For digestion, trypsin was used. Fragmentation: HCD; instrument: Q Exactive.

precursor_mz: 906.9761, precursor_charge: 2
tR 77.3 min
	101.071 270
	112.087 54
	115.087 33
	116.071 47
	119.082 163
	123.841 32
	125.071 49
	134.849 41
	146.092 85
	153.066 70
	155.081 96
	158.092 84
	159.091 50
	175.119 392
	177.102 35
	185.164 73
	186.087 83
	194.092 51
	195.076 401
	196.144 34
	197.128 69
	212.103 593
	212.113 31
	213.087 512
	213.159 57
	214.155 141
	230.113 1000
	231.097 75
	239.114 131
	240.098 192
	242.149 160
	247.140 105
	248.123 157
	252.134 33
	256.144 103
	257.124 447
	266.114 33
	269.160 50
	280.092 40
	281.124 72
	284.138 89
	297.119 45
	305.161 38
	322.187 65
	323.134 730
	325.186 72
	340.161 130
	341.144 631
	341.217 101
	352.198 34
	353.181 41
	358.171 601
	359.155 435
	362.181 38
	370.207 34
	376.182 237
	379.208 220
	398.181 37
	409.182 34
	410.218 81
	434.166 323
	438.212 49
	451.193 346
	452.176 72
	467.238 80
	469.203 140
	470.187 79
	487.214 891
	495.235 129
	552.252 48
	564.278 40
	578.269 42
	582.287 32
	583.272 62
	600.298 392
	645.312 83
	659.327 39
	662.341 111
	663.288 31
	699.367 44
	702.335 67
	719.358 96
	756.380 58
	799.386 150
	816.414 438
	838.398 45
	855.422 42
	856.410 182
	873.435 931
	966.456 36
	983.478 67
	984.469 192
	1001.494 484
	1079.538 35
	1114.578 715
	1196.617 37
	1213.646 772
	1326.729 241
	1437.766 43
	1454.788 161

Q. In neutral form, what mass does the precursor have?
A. 1811.938 Da, which is the difference m/z − 1.00728 multiplied by 2.

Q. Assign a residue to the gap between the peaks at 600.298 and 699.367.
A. Taking the difference yields 99.069, in agreement with valine (V), residue mass 99.068.

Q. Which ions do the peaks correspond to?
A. immonium Q = 101.071, immonium R-NH3 = 112.087, int GP = 155.081, y1-NH3 = 158.092, immonium W = 159.091, y1 = 175.119, int IV-CO = 185.164, int QG = 186.087, int GPG = 212.103, b2-H2O = 213.087, int IV = 213.159, int QI-CO = 214.155, int TQ = 230.113, b2 = 231.097, int QI = 242.149, int PGP = 252.134, int PW-CO = 256.144, int QQ = 257.124, int PW = 284.138, y2-NH3 = 305.161, y2 = 322.187, int QGPG = 340.161, b3-H2O = 341.144, int QIV = 341.217, int TQQ = 358.171, b3 = 359.155, y3-NH3 = 362.181, int QQI = 370.207, y3 = 379.208, int GPWG = 398.181, int PGPW = 438.212, b4-H2O = 469.203, b4-NH3 = 470.187, b4 = 487.214, int PGPWG = 495.235, b5-H2O = 582.287, b5-NH3 = 583.272, b5 = 600.298, y5-NH3 = 645.312, y5 = 662.341, b6 = 699.367, y6-NH3 = 702.335, y6 = 719.358, y7-NH3 = 799.386, y7 = 816.414, y8-NH3 = 856.410, y8 = 873.435, y9-NH3 = 984.469, y9 = 1001.494, y10 = 1114.578, y11-NH3 = 1196.617, y11 = 1213.646, y12 = 1326.729, y13-NH3 = 1437.766, y13 = 1454.788

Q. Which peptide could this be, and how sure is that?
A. [Acetyl]-STQQIVLQGPGPWGFR [0.99]

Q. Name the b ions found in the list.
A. b2, b3, b4, b5 and b6.

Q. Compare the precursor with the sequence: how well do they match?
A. We calculate m/z 906.9732, so the error is +3.2 ppm.

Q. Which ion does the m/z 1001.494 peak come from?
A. The ion at m/z 1001.494 is y9, corresponding to the last 9 residues (QGPGPWGFR), charge 1+.